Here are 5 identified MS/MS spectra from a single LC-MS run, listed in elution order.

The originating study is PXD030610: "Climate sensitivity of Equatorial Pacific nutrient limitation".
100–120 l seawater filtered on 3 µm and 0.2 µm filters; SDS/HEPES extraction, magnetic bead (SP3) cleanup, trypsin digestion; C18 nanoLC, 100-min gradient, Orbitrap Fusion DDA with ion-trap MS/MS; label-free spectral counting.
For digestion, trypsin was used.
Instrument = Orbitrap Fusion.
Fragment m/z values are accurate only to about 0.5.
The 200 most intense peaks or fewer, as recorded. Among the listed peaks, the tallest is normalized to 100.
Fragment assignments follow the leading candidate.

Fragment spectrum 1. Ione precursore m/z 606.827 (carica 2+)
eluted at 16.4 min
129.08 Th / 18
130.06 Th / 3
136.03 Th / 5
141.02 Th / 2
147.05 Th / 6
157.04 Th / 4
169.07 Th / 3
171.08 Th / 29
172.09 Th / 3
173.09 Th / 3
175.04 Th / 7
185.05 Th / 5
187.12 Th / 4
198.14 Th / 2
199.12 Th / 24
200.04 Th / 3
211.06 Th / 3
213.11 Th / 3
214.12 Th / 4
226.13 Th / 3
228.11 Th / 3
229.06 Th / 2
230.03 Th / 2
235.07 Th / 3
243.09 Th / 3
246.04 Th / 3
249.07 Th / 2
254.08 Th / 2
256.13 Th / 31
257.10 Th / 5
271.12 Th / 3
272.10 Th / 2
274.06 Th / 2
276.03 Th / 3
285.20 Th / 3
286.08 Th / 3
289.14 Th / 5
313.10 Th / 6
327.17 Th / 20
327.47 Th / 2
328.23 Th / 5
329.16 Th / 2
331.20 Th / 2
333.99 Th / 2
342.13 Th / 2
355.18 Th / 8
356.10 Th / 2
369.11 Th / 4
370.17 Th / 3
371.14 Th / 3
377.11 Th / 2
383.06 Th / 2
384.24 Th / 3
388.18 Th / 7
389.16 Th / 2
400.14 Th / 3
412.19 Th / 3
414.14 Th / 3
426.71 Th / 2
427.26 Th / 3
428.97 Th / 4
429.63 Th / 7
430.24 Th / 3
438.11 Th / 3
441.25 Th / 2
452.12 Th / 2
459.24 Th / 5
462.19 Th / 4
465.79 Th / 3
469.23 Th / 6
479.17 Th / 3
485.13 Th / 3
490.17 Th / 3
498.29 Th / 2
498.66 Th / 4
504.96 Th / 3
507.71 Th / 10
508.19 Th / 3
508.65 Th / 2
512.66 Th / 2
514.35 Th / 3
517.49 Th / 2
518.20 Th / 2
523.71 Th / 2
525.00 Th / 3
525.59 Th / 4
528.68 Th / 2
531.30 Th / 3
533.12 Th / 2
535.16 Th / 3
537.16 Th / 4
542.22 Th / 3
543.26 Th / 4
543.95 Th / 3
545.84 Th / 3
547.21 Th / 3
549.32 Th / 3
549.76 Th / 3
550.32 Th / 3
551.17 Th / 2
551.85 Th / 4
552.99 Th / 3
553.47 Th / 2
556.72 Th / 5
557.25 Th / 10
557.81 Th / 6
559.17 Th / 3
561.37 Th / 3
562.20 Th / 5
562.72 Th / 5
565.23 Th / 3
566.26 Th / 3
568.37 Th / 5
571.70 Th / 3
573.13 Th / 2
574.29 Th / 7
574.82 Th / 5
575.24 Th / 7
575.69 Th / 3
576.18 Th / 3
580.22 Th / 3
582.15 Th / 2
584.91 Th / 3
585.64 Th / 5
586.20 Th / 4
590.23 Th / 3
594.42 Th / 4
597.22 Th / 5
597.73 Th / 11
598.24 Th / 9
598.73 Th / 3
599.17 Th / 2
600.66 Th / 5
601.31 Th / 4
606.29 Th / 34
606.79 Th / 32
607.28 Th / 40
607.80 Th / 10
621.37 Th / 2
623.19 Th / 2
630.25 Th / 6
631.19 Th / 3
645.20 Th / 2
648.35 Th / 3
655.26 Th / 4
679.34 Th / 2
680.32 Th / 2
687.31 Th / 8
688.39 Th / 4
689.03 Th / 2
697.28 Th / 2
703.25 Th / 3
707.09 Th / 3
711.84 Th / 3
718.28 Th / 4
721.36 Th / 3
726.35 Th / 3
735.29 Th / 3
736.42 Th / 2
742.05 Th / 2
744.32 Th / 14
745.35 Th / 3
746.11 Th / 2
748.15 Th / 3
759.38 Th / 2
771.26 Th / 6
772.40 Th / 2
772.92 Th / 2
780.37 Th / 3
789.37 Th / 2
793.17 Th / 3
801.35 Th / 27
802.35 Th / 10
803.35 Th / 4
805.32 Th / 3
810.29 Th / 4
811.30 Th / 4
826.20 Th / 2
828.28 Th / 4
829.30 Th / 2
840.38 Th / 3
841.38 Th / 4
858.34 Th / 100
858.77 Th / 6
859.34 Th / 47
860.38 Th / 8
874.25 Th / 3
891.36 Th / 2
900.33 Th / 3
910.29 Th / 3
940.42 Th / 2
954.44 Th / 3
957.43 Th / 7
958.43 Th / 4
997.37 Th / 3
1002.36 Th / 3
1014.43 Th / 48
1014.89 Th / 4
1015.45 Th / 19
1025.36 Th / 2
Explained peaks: 171.08 -> a2, 175.04 -> y1, 199.12 -> b2, 228.11 -> a3, 256.13 -> b3, 289.14 -> y2, 327.17 -> a4, 355.18 -> b4, 356.10 -> b4 iso1, 384.24 -> a5, 388.18 -> y3, 389.16 -> y3 iso1, 412.19 -> b5, 459.24 -> y4, 469.23 -> b6, 507.71 -> y12++, 557.25 -> y13++, 565.23 -> b8-H2O, 597.73 -> p-H2O++, 630.25 -> y6, 631.19 -> y6 iso1, 687.31 -> y7, 688.39 -> y7 iso1, 744.32 -> y8, 745.35 -> y8 iso1, 801.35 -> y9, 802.35 -> y9 iso1, 858.34 -> y10, 957.43 -> y11, 958.43 -> y11 iso1, 1014.43 -> y12
Likeliest peptide: VVGVGGGGGNAVNR
Posterior probability: 0.99

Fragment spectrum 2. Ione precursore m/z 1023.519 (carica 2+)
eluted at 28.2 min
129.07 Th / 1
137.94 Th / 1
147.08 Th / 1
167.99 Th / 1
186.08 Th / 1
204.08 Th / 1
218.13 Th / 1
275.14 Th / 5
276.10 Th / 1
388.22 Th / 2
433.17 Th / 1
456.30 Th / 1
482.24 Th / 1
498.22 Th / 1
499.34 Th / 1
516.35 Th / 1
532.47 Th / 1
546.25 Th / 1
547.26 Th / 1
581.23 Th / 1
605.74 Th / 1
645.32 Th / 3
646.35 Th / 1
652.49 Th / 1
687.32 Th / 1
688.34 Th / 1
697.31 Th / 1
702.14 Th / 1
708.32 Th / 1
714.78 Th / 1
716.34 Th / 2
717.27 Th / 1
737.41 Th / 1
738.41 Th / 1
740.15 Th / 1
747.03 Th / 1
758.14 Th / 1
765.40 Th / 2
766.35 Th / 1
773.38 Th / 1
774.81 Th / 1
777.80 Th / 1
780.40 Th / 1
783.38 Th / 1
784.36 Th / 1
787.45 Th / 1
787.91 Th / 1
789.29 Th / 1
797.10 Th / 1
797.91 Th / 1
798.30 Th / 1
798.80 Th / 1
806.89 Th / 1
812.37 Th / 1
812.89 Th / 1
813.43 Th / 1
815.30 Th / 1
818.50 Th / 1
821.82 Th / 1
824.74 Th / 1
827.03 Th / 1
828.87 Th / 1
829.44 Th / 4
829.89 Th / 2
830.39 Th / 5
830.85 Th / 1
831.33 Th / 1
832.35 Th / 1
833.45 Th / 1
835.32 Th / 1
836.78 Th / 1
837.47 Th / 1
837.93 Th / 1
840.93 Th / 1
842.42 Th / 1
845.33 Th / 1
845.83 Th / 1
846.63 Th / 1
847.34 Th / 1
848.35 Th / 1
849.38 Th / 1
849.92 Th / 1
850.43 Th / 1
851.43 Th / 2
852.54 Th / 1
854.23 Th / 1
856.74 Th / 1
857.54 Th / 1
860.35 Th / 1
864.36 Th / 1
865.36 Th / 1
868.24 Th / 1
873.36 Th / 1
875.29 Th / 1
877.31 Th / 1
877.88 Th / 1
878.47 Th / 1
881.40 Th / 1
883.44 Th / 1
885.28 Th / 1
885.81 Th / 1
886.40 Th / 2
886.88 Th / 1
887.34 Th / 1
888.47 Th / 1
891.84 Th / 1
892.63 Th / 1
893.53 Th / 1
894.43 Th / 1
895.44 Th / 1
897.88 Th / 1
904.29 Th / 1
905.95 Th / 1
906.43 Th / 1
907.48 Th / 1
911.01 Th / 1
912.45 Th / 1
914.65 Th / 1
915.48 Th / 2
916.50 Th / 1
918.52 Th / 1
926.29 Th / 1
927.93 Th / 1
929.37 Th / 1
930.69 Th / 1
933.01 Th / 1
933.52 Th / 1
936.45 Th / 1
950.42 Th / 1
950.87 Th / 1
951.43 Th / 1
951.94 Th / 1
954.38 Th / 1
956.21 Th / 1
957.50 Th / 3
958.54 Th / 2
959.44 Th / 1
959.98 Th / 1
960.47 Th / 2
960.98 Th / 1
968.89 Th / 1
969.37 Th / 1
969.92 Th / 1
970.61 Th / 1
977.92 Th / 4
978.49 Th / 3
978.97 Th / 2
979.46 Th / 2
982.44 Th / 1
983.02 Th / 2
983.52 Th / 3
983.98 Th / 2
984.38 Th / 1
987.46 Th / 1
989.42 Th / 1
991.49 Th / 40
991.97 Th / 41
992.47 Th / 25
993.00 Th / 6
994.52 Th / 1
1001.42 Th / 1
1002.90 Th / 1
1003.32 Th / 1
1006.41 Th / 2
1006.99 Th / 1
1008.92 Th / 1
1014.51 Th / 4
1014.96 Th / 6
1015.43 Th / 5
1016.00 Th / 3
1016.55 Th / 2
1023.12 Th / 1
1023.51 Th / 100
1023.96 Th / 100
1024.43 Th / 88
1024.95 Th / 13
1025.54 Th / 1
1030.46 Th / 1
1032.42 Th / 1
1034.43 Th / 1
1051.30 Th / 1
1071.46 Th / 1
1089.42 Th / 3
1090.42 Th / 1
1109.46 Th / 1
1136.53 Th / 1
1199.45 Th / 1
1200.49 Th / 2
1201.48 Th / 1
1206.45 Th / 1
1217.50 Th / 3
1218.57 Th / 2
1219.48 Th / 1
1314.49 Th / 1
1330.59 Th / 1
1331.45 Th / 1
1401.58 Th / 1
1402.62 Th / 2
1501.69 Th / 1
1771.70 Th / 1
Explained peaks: 129.07 -> y1-H2O, 147.08 -> y1, 218.13 -> y2, 275.14 -> y3, 388.22 -> y4, 433.17 -> b3, 546.25 -> b4, 645.32 -> b5, 646.35 -> b5 iso1, 687.32 -> y7, 688.34 -> a6, 716.34 -> b6, 717.27 -> b6 iso1, 829.44 -> b7, 830.39 -> y8-NH3, 847.34 -> y8, 848.35 -> y8 iso1, 957.50 -> b8, 958.54 -> b8 iso1, 1032.42 -> y10, 1089.42 -> y11, 1090.42 -> y11 iso1, 1200.49 -> y12-NH3, 1201.48 -> y12-NH3 iso1, 1217.50 -> y12, 1218.57 -> y12 iso1, 1401.58 -> y14
Likeliest peptide: M(ox)RELVAIQGGQC(cam)GNQIGAK
Posterior probability: 0.99

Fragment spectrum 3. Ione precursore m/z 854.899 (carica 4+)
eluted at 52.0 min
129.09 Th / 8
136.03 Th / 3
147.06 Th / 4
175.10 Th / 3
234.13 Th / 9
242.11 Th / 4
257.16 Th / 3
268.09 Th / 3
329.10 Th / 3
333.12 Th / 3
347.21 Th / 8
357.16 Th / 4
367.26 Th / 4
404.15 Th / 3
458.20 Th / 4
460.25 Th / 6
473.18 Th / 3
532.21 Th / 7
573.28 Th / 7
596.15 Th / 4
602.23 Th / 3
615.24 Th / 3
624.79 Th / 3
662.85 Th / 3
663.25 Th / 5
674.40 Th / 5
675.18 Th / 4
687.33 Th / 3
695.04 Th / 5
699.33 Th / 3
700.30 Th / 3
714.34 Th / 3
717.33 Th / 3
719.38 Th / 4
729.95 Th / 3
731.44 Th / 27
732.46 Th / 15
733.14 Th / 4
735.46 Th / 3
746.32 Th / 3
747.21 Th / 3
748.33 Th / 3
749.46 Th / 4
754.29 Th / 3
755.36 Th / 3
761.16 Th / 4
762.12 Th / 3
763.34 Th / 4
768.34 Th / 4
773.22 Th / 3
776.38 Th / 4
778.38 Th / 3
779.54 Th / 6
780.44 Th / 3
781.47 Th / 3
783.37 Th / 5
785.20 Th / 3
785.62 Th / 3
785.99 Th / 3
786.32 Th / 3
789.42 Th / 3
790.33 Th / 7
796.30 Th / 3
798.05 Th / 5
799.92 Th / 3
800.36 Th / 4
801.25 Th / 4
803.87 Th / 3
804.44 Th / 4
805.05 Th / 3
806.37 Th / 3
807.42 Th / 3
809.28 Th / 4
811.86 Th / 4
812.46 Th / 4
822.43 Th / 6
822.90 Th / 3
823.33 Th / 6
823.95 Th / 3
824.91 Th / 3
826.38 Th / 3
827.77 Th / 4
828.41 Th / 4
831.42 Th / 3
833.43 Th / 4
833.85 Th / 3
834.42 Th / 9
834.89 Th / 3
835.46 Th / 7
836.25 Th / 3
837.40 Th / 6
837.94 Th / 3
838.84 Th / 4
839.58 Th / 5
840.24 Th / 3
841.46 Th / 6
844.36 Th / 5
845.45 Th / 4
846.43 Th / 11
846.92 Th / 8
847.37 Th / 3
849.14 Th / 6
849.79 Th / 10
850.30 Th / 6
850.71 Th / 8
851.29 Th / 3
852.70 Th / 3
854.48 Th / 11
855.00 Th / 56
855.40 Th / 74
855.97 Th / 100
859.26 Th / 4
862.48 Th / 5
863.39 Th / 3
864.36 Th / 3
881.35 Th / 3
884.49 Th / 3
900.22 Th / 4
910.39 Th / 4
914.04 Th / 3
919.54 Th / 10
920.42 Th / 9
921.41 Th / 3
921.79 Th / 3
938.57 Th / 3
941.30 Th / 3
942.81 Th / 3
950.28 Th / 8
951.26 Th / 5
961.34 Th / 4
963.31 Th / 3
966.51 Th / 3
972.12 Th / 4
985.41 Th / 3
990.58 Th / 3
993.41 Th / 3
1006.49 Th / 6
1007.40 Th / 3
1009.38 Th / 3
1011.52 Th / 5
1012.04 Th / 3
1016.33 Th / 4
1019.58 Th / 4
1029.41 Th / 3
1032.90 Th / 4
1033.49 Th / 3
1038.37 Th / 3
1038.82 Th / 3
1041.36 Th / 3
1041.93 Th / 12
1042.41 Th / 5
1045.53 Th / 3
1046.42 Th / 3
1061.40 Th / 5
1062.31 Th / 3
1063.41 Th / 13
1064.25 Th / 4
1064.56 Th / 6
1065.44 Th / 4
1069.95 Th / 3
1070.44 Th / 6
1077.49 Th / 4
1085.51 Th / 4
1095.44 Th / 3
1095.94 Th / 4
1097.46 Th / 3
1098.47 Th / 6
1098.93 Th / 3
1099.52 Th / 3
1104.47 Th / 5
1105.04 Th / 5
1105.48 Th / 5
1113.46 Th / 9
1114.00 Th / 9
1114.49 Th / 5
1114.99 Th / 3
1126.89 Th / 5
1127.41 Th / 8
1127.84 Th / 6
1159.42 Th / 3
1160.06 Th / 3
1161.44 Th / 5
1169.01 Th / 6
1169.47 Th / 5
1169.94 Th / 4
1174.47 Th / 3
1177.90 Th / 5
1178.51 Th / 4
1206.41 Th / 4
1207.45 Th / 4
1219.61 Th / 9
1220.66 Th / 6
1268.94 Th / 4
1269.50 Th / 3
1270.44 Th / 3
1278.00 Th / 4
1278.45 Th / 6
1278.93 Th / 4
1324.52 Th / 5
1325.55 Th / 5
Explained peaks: 147.06 -> y1, 234.13 -> y2, 347.21 -> y3, 458.20 -> b4, 460.25 -> y4, 573.28 -> y5, 674.40 -> y6, 731.44 -> y7, 732.46 -> y7 iso1, 768.34 -> y17++, 790.33 -> b7, 862.48 -> y8, 863.39 -> y8 iso1, 919.54 -> y9, 950.28 -> b8, 951.26 -> b8 iso1, 1006.49 -> y10, 1007.40 -> y10 iso1, 1011.52 -> y21++, 1041.93 -> b18++, 1063.41 -> b9, 1064.25 -> b9 iso1, 1069.95 -> b19++, 1098.47 -> b20++, 1113.46 -> y23++, 1174.47 -> b10-NH3, 1278.00 -> b25++
Likeliest peptide: KEAEGC(cam)DC(cam)LQGFTM(ox)THSLGGGTGSGMGTLLISK
Posterior probability: 0.99

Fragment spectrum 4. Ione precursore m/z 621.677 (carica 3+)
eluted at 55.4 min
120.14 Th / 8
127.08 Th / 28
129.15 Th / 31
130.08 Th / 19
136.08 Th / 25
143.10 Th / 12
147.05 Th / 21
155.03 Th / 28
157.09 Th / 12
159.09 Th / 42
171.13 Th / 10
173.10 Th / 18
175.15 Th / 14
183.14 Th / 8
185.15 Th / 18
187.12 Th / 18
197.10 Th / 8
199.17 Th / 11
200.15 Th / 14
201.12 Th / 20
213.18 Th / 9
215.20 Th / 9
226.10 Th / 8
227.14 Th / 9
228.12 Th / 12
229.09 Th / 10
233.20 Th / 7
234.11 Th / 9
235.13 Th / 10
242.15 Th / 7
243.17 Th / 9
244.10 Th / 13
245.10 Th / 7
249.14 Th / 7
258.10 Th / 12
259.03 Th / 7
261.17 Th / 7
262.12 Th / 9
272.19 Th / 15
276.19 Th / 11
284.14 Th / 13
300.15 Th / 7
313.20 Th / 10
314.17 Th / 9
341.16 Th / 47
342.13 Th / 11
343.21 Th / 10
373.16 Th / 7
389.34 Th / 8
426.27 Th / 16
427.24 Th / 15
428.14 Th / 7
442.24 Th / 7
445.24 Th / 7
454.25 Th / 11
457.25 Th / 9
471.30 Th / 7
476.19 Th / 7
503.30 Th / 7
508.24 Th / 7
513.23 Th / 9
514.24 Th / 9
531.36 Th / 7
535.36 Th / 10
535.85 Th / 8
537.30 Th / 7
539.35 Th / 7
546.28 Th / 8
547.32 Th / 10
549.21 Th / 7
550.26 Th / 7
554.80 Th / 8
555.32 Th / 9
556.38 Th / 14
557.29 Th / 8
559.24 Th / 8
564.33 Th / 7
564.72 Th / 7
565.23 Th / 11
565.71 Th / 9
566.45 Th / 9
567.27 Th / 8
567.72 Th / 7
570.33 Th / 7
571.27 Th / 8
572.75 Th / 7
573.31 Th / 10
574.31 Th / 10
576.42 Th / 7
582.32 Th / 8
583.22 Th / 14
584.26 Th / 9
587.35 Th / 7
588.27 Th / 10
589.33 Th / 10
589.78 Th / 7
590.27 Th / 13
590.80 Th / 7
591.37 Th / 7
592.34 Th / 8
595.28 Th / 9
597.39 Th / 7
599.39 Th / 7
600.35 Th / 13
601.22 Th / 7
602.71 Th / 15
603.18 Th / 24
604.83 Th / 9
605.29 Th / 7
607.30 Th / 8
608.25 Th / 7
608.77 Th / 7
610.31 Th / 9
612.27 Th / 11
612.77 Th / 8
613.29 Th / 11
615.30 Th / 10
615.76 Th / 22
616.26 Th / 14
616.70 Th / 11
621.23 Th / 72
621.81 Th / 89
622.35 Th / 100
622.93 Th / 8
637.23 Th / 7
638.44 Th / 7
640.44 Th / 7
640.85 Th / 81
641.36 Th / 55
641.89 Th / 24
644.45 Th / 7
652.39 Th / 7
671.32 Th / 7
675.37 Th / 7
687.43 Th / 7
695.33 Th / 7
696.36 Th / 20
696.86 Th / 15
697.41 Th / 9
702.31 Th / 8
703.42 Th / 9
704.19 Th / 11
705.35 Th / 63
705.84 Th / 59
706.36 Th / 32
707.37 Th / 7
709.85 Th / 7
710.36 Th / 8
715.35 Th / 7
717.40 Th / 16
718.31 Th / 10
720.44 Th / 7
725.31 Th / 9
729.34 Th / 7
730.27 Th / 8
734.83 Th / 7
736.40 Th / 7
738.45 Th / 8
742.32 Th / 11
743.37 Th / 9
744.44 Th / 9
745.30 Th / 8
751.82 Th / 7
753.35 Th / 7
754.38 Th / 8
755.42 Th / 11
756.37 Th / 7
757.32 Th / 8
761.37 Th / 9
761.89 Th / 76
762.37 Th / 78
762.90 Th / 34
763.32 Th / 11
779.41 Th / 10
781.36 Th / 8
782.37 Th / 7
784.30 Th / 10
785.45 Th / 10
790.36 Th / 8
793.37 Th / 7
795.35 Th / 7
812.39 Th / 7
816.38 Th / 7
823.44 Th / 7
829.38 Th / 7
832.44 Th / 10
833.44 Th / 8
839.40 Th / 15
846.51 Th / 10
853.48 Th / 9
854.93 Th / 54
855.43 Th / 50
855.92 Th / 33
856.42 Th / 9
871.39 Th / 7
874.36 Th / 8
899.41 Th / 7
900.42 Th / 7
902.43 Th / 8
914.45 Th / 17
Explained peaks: 127.08 -> a2, 129.15 -> y1-H2O, 147.05 -> y1, 155.03 -> b2, 159.09 -> Imm-W, 276.19 -> y2, 341.16 -> b3, 454.25 -> b4, 476.19 -> y4, 583.22 -> b5, 640.85 -> y12++, 705.35 -> y13++, 762.37 -> y14++, 793.37 -> b7, 854.93 -> y15++, 914.45 -> y9
Likeliest peptide: GPWLEPLRGPNGLSLEK
Posterior probability: 0.99

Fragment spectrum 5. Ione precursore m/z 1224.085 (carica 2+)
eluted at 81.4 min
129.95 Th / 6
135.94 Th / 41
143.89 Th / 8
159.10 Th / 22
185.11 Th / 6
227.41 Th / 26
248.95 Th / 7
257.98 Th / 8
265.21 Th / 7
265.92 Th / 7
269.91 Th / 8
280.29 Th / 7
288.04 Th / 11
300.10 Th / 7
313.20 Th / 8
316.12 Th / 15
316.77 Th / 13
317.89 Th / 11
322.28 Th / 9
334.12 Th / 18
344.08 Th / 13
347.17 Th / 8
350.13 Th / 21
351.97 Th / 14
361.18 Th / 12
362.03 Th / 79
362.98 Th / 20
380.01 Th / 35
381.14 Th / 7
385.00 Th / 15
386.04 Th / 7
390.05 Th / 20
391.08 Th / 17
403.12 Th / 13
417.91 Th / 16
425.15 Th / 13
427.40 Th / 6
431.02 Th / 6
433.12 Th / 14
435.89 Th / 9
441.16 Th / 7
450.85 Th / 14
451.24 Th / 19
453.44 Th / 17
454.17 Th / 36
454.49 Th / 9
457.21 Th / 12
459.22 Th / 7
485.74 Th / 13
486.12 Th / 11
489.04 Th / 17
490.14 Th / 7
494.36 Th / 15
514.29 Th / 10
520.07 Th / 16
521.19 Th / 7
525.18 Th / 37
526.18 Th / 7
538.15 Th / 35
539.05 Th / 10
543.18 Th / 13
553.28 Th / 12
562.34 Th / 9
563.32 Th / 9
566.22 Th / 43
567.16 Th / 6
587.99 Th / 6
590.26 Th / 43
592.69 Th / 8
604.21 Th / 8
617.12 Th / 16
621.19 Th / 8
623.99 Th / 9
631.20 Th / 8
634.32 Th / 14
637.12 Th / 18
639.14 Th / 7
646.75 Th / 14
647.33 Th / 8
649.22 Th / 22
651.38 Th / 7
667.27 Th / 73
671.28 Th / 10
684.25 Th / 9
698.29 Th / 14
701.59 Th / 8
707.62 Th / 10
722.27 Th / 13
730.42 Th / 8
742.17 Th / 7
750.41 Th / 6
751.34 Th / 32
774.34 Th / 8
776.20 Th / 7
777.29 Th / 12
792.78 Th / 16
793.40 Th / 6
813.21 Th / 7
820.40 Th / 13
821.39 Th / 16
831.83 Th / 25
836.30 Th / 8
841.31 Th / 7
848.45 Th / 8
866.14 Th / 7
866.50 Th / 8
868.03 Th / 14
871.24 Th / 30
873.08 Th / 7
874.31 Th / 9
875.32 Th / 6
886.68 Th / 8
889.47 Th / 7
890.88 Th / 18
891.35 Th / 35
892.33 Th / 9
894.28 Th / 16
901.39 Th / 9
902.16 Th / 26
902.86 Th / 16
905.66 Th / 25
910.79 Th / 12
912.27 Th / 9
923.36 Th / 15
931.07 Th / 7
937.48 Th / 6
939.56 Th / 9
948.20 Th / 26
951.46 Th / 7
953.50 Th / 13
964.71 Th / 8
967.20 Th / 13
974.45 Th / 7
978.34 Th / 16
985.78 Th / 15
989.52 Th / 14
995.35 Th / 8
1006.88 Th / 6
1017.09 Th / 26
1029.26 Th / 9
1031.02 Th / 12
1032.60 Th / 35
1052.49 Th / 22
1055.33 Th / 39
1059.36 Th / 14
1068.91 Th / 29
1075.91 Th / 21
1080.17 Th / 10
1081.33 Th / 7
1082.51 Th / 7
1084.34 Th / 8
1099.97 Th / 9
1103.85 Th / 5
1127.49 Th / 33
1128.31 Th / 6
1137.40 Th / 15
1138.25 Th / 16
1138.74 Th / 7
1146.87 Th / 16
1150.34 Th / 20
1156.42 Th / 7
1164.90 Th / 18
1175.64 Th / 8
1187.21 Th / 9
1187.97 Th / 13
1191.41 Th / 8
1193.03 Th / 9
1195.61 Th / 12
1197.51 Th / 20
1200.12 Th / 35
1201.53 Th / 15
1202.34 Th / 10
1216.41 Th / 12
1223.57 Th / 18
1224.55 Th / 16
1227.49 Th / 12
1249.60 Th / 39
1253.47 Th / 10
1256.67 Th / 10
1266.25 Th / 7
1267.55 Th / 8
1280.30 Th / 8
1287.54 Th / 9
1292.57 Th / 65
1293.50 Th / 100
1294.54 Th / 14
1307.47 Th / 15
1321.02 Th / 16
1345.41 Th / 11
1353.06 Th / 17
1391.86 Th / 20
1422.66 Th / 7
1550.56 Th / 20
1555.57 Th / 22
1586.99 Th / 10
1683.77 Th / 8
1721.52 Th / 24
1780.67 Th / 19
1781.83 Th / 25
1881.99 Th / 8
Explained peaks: 129.95 -> y1-NH3, 135.94 -> Imm-Y, 159.10 -> Imm-W, 362.03 -> b3-H2O, 362.98 -> b3-H2O iso1, 380.01 -> b3, 381.14 -> b3 iso1, 454.17 -> y3, 525.18 -> y4, 526.18 -> y4 iso1, 538.15 -> a4, 566.22 -> b4, 567.16 -> b4 iso1, 621.19 -> y5-NH3, 639.14 -> a5, 646.75 -> y11++, 649.22 -> b5-H2O, 667.27 -> b5, 751.34 -> y6, 848.45 -> y7-H2O, 866.50 -> y7, 891.35 -> y15++, 1082.51 -> y9, 1127.49 -> a9, 1137.40 -> b9-H2O, 1195.61 -> y10, 1292.57 -> y11, 1683.77 -> y14, 1881.99 -> y16
Likeliest peptide: DTYWTPEYVPLDTDLLAC(cam)FK
Posterior probability: 0.99